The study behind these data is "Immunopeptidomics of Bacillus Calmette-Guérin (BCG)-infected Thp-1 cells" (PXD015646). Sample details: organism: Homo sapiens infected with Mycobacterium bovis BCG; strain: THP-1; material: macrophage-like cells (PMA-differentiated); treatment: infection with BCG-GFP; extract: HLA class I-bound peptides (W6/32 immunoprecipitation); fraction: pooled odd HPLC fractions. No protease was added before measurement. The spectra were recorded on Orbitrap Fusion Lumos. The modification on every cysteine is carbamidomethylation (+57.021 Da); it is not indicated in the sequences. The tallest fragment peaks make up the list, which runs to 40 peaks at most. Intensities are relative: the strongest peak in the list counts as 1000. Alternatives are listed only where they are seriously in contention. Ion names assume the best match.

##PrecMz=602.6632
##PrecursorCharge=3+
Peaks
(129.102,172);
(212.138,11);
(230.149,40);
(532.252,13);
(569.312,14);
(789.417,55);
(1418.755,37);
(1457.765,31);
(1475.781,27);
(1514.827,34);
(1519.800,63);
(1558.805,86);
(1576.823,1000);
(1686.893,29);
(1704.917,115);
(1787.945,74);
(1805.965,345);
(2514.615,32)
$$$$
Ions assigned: {"1418.755": "y12", "1519.800": "y13", "1576.823": "y14", "1704.917": "y15", "230.149": "b2", "1686.893": "b15", "1558.805": "y14-H2O", "212.138": "b2-H2O", "1805.965": "precursor"}
Hits: {"TKGTSSFGKRRNKTHT": "fairly high, 90%"}
Formula: C75H128N28O24; Calculated monoisotopic mass: 1804.9656 Da; Error: +1.2 ppm; Bond coverage: 5 of 15